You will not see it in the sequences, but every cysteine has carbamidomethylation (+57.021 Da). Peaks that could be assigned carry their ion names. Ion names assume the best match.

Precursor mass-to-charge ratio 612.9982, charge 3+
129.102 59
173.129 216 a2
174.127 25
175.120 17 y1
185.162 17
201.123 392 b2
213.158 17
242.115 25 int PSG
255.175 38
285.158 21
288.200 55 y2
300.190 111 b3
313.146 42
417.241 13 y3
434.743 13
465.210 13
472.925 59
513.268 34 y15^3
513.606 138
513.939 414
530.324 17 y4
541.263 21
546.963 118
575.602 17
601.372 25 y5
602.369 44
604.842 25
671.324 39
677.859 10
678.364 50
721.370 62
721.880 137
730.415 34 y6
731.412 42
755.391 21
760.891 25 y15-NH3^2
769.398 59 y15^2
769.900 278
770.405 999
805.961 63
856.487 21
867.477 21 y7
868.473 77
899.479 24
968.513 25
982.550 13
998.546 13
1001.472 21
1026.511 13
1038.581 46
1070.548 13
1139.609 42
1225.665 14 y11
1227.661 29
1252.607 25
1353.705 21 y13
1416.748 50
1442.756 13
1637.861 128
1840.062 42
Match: SIVPSGASTGIHEALELR (prob. 99%)
Elemental formula: C79H133N23O27 | Bond coverage: 11 of 17 | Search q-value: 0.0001 | Measured neutral mass: 1835.973 Da | Stretches of unproven order: S1-I2, P4-S5, G6-A7, S8-I11

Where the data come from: Schwanniomyces etchellsii was grown in freshwater-based (YPD) or seawater-based (SW-YPD) medium and sampled at different growth stages. Proteomes were compared to find molecular features behind its halotolerance. Digested with trypsin. Instrument for these spectra: TripleTOF 6600+.